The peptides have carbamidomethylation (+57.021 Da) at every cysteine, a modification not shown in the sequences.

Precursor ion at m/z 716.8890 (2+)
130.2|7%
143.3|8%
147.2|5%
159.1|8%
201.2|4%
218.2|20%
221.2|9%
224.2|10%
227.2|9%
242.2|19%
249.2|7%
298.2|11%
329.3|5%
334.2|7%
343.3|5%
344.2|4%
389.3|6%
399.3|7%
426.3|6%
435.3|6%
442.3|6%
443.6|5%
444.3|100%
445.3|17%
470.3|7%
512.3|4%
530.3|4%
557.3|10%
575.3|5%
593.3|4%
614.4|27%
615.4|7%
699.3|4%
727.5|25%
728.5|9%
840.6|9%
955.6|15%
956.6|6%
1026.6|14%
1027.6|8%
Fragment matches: 130.2 = y1-NH3, 147.2 = y1, 159.1 = b2, 201.2 = y2-NH3, 218.2 = y2, 242.2 = b3-H2O, 329.3 = y3-H2O, 389.3 = b4-H2O, 426.3 = y4-H2O, 444.3 = y4, 445.3 = y4 isotope, 557.3 = y5, 575.3 = b6-H2O, 593.3 = b6, 614.4 = y6, 615.4 = y6 isotope, 727.5 = y7, 728.5 = y7 isotope, 840.6 = y8, 955.6 = y9, 956.6 = y9 isotope, 1026.6 = y10, 1027.6 = y10 isotope
Proposed peptide: GTTFADIIGIPEAK - 99%
Formula: C65H105N15O21
Theoretical neutral mass: 1431.7609 Da
Share of listed intensity explained: 75%
Backbone bonds with an ion: 10 of 13
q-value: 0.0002
Organism: Trypanosoma brucei
Precursor neutral mass: 1431.763 Da

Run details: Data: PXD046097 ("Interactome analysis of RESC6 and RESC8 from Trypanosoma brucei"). This sample is of Trypanosoma brucei origin. Recorded for this sample: strain: procyclic form 29-13; material: mitochondrial extract; extract: streptavidin pulldown of biotinylated proteins; genotype: RESC6-TurboID, RESC14 RNAi. Digestion: trypsin. MS instrument: Orbitrap Fusion Lumos | fragmentation: HCD. Fragment tolerance: 0.5 m/z.